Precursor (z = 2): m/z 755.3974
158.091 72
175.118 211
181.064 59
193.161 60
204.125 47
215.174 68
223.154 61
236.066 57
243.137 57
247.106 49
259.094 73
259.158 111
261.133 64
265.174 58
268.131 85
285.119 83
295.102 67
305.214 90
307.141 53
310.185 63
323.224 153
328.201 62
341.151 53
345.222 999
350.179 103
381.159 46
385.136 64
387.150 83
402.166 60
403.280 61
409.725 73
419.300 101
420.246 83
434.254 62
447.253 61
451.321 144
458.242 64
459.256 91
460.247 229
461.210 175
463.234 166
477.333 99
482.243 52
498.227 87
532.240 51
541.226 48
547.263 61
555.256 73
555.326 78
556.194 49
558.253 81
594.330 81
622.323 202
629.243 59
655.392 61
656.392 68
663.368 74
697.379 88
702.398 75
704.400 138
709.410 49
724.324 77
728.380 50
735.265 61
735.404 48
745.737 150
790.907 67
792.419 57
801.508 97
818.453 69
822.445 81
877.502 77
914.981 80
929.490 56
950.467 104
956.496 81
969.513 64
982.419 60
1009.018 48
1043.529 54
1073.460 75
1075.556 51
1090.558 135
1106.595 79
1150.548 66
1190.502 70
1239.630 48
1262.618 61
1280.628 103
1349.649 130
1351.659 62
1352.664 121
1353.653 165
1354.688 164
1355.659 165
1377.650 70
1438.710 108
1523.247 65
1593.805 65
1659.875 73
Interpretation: [TMTpro]-DAMITVDDGIR
ID confidence: 99%
Close rivals: none found
Precursor mass error: -1.8 ppm
Explained intensity: 26%
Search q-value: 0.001
Observed mass: 1508.780 Da
Order taken from the database: A2-M3, T5-D7, G9-I10
Identified fragments:
175.118: y1 +R
345.222: y3 +GI
460.247: y4 +D
1090.558: y10
420.246: b1 +[TMTpro]-D
622.323: b3 +AM
735.404: b4 +I
158.091: y1-NH3
328.201: y3-NH3
558.253: y5-NH3
818.453: b5-H2O
594.330: a3
387.150: internal VDDG
305.214: tag ion

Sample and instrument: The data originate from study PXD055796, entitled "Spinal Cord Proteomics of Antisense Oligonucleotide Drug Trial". Sampled organism(s): Homo sapiens. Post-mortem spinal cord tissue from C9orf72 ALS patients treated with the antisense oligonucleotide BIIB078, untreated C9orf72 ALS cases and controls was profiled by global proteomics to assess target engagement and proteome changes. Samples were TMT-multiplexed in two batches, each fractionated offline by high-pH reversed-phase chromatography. Conditions of this sample: run type: fraction series; material: spinal cord tissue; extract: high-pH reversed-phase peptide fraction; fraction: 49. The enzyme used for digestion was trypsin. Fragmentation was carried out by HCD, with Orbitrap Astral as the instrument.